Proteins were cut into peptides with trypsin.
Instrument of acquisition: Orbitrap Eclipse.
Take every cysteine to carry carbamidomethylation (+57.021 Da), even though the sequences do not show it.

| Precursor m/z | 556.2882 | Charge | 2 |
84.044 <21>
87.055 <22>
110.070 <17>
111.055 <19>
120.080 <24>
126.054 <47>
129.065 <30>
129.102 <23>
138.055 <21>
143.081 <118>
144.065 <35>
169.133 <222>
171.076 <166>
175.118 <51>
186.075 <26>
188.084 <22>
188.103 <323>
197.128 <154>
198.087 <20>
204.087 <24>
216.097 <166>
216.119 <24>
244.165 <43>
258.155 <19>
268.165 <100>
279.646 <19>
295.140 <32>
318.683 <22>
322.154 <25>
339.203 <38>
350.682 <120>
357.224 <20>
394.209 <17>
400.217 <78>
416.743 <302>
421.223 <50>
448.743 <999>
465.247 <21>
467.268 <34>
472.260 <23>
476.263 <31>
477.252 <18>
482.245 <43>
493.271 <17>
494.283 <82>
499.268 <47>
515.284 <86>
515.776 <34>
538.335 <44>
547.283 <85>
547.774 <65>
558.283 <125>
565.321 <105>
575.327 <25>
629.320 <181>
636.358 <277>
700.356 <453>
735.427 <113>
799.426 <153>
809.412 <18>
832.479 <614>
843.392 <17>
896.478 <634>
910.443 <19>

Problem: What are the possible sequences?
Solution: NTPVAAHVM[+15.9949]R
Est. probability: 0.99

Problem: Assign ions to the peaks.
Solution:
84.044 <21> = n/a
87.055 <22> = a1
110.070 <17> = immonium H
111.055 <19> = n/a
120.080 <24> = n/a
126.054 <47> = n/a
129.065 <30> = n/a
129.102 <23> = n/a
138.055 <21> = n/a
143.081 <118> = int AA
144.065 <35> = n/a
169.133 <222> = int PV-CO
171.076 <166> = n/a
175.118 <51> = y1
186.075 <26> = n/a
188.084 <22> = n/a
188.103 <323> = a2
197.128 <154> = int PV
198.087 <20> = b2-H2O
204.087 <24> = n/a
216.097 <166> = b2
216.119 <24> = n/a
244.165 <43> = n/a
258.155 <19> = y2-CH4SO
268.165 <100> = int PVA
279.646 <19> = n/a
295.140 <32> = b3-H2O
318.683 <22> = y6-CH4SO^2
322.154 <25> = y2
339.203 <38> = int PVAA
350.682 <120> = y6^2
357.224 <20> = y3-CH4SO
394.209 <17> = b4-H2O
400.217 <78> = y7^2
416.743 <302> = y8-CH4SO^2
421.223 <50> = y3
448.743 <999> = y8^2
465.247 <21> = b5-H2O
467.268 <34> = y9-CH4SO^2
472.260 <23> = n/a
476.263 <31> = int PVAAH
477.252 <18> = n/a
482.245 <43> = n/a
493.271 <17> = n/a
494.283 <82> = y4-CH4SO
499.268 <47> = y9^2
515.284 <86> = n/a
515.776 <34> = n/a
538.335 <44> = n/a
547.283 <85> = precursor-H2O^2
547.774 <65> = precursor-NH3^2
558.283 <125> = y4
565.321 <105> = y5-CH4SO
575.327 <25> = int PVAAHV
629.320 <181> = y5
636.358 <277> = y6-CH4SO
700.356 <453> = y6
735.427 <113> = y7-CH4SO
799.426 <153> = y7
809.412 <18> = n/a
832.479 <614> = y8-CH4SO
843.392 <17> = n/a
896.478 <634> = y8
910.443 <19> = n/a